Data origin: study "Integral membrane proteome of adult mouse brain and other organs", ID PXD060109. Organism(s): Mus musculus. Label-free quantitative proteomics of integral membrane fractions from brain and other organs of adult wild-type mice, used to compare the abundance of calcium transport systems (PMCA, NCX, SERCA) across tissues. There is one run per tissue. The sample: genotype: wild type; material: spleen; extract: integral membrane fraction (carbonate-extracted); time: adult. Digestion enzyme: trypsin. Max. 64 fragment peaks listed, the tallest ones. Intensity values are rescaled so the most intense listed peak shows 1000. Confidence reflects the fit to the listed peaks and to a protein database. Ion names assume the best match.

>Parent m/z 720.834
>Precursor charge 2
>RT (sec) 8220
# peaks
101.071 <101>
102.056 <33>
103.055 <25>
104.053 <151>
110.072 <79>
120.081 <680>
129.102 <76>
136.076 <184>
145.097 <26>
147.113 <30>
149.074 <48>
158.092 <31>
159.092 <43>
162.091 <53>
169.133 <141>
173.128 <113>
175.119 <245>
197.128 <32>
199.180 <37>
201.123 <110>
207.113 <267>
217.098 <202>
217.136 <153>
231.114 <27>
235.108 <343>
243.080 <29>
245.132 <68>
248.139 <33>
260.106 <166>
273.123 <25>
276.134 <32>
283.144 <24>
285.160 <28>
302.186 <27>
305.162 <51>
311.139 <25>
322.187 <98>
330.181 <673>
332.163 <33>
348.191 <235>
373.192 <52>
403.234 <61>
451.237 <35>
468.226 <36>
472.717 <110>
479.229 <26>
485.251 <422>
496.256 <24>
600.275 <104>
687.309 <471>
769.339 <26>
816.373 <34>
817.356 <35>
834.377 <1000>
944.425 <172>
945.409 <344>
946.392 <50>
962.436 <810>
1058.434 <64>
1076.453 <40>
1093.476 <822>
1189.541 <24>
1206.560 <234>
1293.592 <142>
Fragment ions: Q immonium at 101.071 | M immonium at 104.053 | F immonium at 120.081 | Y immonium at 136.076 | y1-17 at 158.092 | internal SL-28 at 173.128 | y1 at 175.119 | internal SL at 201.123 | a2 at 207.113 | b2-18 at 217.098 | internal LM-28 at 217.136 | b2 at 235.108 | internal LM at 245.132 | internal QF-28 at 248.139 | internal MQ at 260.106 | internal QF at 276.134 | internal YF-28 at 283.144 | y2-17 at 305.162 | internal YF at 311.139 | y2 at 322.187 | b3-18 at 330.181 | internal SLM at 332.163 | b3 at 348.191 | internal LMQ at 373.192 | a4 at 451.237 | y3-17 at 468.226 | y7-18(2+) at 472.717 | b4 at 479.229 | y3 at 485.251 | y4 at 600.275 | y5 at 687.309 | y6-18 at 816.373 | y6-17 at 817.356 | y6 at 834.377 | y7-18 at 944.425 | y7-17 at 945.409 | y7 at 962.436 | y8-17 at 1076.453 | y8 at 1093.476 | y9-17 at 1189.541 | y9 at 1206.560 | y10 at 1293.592
Proposed peptide: FSLMQFSDYFR 0.99
Mods: none
Molecular formula: C68H93N15O18S
Calculated mass: 1439.6544 Da
Bond coverage: 10 of 10
Protein's organism: Mus musculus